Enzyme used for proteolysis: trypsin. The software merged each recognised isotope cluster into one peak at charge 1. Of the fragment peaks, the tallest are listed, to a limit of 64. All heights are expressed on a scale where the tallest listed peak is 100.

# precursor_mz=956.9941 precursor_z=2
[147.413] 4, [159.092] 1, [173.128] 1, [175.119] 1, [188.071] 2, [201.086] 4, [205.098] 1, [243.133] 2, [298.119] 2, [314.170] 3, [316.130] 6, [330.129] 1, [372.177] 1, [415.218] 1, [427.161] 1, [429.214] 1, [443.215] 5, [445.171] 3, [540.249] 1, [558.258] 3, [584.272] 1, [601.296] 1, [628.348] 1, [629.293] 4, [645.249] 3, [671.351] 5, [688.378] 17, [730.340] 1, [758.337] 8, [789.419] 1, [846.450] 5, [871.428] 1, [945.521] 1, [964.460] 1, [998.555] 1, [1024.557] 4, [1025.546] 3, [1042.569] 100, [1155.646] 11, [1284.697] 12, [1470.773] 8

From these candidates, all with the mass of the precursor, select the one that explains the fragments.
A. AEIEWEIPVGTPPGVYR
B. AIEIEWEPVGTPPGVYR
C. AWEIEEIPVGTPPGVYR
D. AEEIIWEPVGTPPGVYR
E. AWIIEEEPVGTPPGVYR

(A)
Looking at matched b and y ions, we get 15 for A, 8 for B, 11 for C, 11 for D and 7 for E.

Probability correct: 99%
Interpreted peaks: y(10) (1042.569); y(6) (688.378); y(12) (1284.697); y(11) (1155.646); b(6) (758.337); y(13) (1470.773); int. EW (316.130); y(8) (846.450); b(4) (443.215); y(6)-NH3 (671.351); b(2) (201.086); b(5) (629.293); y(10)-H2O (1024.557); b(3) (314.170); y(10)-NH3 (1025.546); int. EWE (445.171); int. EIEW (558.258); int. EI (243.133); int. EW-H2O (298.119); int. EWE-H2O (427.161); int. EIE (372.177); y(8)-NH3(2+) (415.218); int. IEW (429.214); y(7) (789.419); y(1) (175.119); imm. W (159.092); a(5) (601.296); y(9) (945.521); a(6) (730.340); b(7) (871.428)